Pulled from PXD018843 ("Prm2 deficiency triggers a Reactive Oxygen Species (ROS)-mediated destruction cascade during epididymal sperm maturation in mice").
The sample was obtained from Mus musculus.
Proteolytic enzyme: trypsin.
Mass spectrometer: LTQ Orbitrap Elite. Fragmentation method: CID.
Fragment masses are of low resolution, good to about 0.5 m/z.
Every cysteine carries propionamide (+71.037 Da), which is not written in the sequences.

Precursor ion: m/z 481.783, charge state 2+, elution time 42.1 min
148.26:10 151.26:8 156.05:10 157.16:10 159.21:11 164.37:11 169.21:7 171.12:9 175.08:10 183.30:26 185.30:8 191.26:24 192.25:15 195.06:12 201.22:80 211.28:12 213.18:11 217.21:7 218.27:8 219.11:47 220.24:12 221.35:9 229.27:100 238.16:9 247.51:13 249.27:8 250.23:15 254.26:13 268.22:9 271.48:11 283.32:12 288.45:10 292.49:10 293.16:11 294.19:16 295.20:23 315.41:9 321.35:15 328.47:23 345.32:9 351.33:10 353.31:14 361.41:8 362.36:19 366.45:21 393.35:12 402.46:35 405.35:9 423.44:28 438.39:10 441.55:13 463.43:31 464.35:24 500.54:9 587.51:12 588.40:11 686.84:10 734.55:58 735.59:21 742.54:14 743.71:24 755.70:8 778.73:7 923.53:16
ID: VEVIFIDK (high)
Chemical formula: C46H75N9O13
Calculated monoisotopic mass: 961.5484 Da
Matched intensity: 28%
Backbone bonds with an ion: 3 of 7
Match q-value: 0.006
Protein: Fibrous sheath CABYR-binding protein (Fscb, A1EGX6)
Position in protein: 110-117
Organism: Mus musculus
Order taken from the database: V1-E2, F5-K8
Labelled peaks: 201.22 -> a2; 211.28 -> b2-H2O; 229.27 -> b2; 328.47 -> b3; 441.55 -> b4; 734.55 -> y6; 735.59 -> y6 13C